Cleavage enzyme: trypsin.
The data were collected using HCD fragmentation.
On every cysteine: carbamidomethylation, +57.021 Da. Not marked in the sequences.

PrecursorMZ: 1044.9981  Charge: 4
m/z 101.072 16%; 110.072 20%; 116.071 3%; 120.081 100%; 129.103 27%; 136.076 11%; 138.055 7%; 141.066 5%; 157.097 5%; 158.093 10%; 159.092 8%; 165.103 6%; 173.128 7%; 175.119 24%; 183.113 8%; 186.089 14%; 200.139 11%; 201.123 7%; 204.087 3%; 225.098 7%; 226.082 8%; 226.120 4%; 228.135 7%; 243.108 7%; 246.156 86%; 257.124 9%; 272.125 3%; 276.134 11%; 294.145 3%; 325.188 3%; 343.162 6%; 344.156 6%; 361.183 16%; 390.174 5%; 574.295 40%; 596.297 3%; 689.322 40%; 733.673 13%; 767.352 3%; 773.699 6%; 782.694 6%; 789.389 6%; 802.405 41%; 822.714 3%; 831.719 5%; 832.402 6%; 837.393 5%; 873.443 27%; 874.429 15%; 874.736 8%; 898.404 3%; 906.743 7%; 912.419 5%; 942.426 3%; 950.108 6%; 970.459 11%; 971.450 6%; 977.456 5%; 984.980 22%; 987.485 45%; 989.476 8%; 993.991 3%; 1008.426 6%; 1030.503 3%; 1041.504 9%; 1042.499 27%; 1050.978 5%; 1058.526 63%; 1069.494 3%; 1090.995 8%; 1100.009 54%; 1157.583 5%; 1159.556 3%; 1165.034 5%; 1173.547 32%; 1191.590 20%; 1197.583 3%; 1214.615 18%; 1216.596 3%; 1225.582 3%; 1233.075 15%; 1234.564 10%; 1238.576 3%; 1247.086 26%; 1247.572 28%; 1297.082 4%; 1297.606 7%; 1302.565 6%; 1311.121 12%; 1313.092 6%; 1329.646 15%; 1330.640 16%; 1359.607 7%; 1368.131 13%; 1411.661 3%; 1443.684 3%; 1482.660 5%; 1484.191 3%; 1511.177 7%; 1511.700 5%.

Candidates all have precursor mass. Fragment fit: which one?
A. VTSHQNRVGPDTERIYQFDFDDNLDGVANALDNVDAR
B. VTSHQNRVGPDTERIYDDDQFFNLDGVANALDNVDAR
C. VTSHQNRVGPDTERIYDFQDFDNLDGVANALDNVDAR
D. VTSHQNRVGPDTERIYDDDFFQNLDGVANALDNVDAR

(D)
Series b and y, matched ions: 20 for A, 24 for B, 21 for C and 27 for D.

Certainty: 0.99
Peak identities: imm(Q) at 101.072 | imm(H) at 110.072 | imm(F) at 120.081 | internal VG-CO at 129.103 | imm(Y) at 136.076 | internal VG at 157.097 | y1-NH3 at 158.093 | a2 at 173.128 | y1 at 175.119 | b2-H2O at 183.113 | internal AN at 186.089 | internal NL-CO at 200.139 | b2 at 201.123 | internal SH at 225.098 | internal NL at 228.135 | internal QN at 243.108 | y2 at 246.156 | internal ANA at 257.124 | internal DGV at 272.125 | internal FQ at 276.134 | internal NLD at 343.162 | y3-NH3 at 344.156 | y3 at 361.183 | y5 at 574.295 | b11^2 at 596.297 | y6 at 689.322 | b19^3 at 733.673 | b20^3 at 782.694 | b14^2 at 789.389 | y7 at 802.405 | b21^3 at 831.719 | y8 at 873.443 | b23^3 at 912.419 | b24^3 at 950.108 | y9-NH3 at 970.459 | b17^2 at 984.980 | y9 at 987.485 | y10-NH3 at 1041.504 | b18^2 at 1042.499 | y10 at 1058.526 | b19-H2O^2 at 1090.995 | b19^2 at 1100.009 | y11 at 1157.583 | b20-NH3^2 at 1165.034 | b20^2 at 1173.547 | b11 at 1191.590 | y12-NH3 at 1197.583 | y12 at 1214.615 | b21^2 at 1247.086 | y13 at 1329.646 | y13 isotope at 1330.640 | b23-NH3^2 at 1359.607 | b23^2 at 1368.131